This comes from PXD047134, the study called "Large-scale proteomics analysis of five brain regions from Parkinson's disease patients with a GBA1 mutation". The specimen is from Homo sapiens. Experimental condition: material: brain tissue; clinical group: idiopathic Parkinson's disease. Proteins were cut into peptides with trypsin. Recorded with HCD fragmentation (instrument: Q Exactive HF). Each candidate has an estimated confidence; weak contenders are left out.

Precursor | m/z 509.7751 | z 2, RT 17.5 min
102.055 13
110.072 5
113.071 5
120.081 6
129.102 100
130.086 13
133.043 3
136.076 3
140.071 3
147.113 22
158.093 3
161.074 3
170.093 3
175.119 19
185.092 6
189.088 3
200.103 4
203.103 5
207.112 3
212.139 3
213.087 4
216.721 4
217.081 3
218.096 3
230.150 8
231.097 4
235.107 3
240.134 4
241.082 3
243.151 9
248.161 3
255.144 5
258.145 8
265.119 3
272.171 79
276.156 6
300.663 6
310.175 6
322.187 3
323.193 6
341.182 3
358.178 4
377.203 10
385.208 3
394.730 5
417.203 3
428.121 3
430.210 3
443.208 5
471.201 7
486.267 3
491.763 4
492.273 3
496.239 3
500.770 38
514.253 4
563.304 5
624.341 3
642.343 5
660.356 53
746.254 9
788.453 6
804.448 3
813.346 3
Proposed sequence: ETKPSVTEK
Certainty: firm
Modified residues: none; Elemental formula: C43H75N11O17; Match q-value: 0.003; Protein: Microtubule-associated protein 1B (MAP1B, P46821); Protein's organism: Homo sapiens; Precursor neutral mass: 1017.536 Da; Specificity: one end was not made by the enzyme
What each peak is: {"y1-H2O": 129.102, "y6": 660.356, "precursor-H2O^2": 500.770, "y1": 147.113, "y1-NH3": 130.086, "a1": 102.055, "y3": 377.203, "y2-H2O": 258.145, "y2": 276.156, "y7": 788.453, "y5": 563.304, "a2": 203.103, "y7^2": 394.730, "b6": 642.343, "b2-H2O": 213.087, "b2": 231.097, "internal PSVTE": 514.253, "internal PSVT": 385.208, "b6-H2O": 624.341, "b3-H2O": 341.182}